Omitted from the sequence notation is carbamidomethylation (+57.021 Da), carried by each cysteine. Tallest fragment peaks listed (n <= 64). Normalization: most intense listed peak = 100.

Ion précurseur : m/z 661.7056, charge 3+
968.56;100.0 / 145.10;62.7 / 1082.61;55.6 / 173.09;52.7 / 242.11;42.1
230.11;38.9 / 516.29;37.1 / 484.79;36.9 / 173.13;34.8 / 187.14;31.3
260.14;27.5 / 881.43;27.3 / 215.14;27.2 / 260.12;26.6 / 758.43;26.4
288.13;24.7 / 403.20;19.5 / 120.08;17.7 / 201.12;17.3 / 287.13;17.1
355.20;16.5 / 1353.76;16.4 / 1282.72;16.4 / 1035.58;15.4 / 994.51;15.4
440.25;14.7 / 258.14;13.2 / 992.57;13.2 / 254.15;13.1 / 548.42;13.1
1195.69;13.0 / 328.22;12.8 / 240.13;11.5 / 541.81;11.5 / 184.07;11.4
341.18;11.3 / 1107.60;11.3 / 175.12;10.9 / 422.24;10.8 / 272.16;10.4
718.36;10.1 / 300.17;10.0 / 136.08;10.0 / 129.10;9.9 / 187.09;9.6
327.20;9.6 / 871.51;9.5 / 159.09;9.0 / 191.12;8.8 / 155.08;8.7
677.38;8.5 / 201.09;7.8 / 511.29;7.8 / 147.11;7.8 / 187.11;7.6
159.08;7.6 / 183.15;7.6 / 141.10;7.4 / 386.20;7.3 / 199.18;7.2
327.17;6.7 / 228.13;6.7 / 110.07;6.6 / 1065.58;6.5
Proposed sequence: TASIASVASLNPLK[+114.0429]LNNR - 99%
Mods: a diglycine remnant of ubiquitin on K14
Calculated mass: 1982.0909 Da
Share of listed intensity explained: 60%
Bond coverage: 12 of 17
Species: Phaffia rhodozyma
Order taken from the database: T1-A2, I4-V7
Annotation: y7 = 968.56, a2 = 145.10, y8 = 1082.61, b2 = 173.09, b3-H2O = 242.11, y4 = 516.29, y7++ = 484.79, SI-CO internal = 173.13, b3 = 260.12, y5 = 758.43, y3 = 403.20, SI internal = 201.12, b4-H2O = 355.20, y11 = 1353.76, y10 = 1282.72, ASV internal = 258.14, ASI-H2O internal = 254.15, y9 = 1195.69, ASV-H2O internal = 240.13, y8++ = 541.81, y1 = 175.12, ASI internal = 272.16, y6 = 871.51, b2-H2O = 155.08, y11++ = 677.38, SV internal = 187.11, AS internal = 159.08, ASLN internal = 386.20, LN internal = 228.13, y8-NH3 = 1065.58

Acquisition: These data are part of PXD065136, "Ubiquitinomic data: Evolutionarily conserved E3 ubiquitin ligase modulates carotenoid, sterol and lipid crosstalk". Organism of origin: Phaffia rhodozyma. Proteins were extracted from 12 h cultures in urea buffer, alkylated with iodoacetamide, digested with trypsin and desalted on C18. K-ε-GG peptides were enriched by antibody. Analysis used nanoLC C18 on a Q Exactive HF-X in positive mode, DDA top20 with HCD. Proteolysis: trypsin. Instrument used: Q Exactive HF-X. Fragmentation used: HCD.